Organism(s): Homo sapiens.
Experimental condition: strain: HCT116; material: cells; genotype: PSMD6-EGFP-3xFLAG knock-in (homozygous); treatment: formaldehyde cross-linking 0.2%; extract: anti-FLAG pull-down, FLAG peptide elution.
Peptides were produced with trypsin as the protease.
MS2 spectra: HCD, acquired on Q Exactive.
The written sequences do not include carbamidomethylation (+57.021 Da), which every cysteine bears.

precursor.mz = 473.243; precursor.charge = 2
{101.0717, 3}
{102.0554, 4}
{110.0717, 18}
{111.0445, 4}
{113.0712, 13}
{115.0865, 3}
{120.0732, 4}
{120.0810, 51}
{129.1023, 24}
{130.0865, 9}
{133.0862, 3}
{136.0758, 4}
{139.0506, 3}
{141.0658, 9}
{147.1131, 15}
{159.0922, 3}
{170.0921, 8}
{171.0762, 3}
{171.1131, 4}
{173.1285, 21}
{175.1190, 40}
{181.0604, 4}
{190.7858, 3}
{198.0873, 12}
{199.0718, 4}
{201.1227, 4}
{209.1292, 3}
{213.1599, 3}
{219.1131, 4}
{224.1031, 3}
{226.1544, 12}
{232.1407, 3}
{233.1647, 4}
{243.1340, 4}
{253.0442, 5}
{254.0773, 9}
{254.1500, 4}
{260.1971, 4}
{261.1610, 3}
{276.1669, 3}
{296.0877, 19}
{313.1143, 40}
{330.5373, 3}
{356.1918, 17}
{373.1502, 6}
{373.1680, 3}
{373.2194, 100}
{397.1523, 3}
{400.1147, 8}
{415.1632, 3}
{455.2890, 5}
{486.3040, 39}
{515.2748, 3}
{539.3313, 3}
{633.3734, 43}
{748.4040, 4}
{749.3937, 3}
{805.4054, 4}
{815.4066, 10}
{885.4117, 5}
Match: (+26.02)-NGDFLPTR (prob. 0.85); else another sequence or form (prob. 0.15)
Modified residues: an acetaldehyde adduct on the N-terminus
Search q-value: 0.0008
Precursor neutral mass: 944.471 Da
Ion assignments:
y3 373.2194
imm. F 120.0810
y5 633.3734
y1 175.1190
b3 313.1143
y4 486.3040
b3-NH3 296.0877
y3-NH3 356.1918
a1 113.0712
b2 198.0873
b1 141.0658
a2 170.0921
b2-NH3 181.0604
y6 748.4040
int. FL-CO 233.1647
y2 276.1669
int. FL 261.1610